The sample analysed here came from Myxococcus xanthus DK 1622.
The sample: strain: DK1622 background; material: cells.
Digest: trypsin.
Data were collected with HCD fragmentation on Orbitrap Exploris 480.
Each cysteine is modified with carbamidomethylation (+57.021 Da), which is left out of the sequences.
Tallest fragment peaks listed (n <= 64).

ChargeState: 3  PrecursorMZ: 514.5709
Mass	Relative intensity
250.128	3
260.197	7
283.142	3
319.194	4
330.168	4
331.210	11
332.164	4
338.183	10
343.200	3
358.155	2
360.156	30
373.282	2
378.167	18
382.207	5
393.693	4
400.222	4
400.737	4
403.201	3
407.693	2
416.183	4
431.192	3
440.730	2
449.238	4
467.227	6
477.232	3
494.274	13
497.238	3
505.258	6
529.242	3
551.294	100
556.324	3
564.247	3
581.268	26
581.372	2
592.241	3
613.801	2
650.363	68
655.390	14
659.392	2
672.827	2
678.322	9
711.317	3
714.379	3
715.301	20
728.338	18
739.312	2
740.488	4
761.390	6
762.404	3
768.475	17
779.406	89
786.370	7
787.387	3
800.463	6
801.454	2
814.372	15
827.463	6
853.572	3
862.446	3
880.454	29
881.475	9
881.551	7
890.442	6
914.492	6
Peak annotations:
338.183 → y2
358.155 → b6++
407.693 → b7++
467.227 → y3
529.242 → b9-H2O++
564.247 → y4-NH3
581.268 → y4
613.801 → y9++
678.322 → y10++
711.317 → y5-NH3
715.301 → b6
728.338 → y5
814.372 → b7
ID: DAERENVFNEYR
Estimated probability: 0.99
Competing matches: none found
PTMs: none | Bonds covered: 7 of 11 | Taxon: Myxococcus xanthus
Probably co-isolated: FTEVGYVGR, 2+, precursor 514.26. Ions: y3 331.210, b3 378.167, b4 477.232, y4 494.274, y5 551.294, y6 650.363, y7 779.406, y8 880.454